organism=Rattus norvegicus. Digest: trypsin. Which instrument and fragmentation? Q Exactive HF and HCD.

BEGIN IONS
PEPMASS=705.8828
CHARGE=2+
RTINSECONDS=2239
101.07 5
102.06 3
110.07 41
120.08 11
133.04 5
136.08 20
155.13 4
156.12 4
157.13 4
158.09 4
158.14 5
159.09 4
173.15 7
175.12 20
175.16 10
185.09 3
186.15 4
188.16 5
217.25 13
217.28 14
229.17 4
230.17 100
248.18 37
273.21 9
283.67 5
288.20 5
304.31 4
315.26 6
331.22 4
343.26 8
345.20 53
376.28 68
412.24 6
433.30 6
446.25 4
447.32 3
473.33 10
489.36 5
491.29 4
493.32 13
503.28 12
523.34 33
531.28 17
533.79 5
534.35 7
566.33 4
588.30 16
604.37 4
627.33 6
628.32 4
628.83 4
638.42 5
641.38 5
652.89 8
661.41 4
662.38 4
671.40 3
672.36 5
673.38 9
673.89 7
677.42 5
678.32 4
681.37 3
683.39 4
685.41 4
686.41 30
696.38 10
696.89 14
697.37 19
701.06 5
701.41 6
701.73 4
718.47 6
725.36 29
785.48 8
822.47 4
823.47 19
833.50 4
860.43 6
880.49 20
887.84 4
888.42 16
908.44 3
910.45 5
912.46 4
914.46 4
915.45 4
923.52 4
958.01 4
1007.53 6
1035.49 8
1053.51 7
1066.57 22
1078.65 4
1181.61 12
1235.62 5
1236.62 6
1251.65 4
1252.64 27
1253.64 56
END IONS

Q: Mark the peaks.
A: 376.28 [y1] | 523.34 [y2] | 686.41 [y3] | 823.47 [y4] | 412.24 [y4++] | 880.49 [y5] | 1066.57 [y6] | 533.79 [y6++] | 345.20 [b1] | 531.28 [b2] | 588.30 [b3] | 725.36 [b4] | 888.42 [b5] | 1035.49 [b6] | 503.28 [a2] | 860.43 [a5] | 697.37 [precursor-NH3++] | 110.07 [H immonium] | 120.08 [F immonium] | 136.08 [Y immonium] | 159.09 [W immonium] | 230.17 [tag ion]

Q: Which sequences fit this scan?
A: [+229.1629]-DWGHYFK[+229.1629] 99%

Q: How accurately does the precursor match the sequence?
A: Theoretical m/z = 705.8822, thus error = +0.9 ppm.

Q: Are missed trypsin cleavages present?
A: No.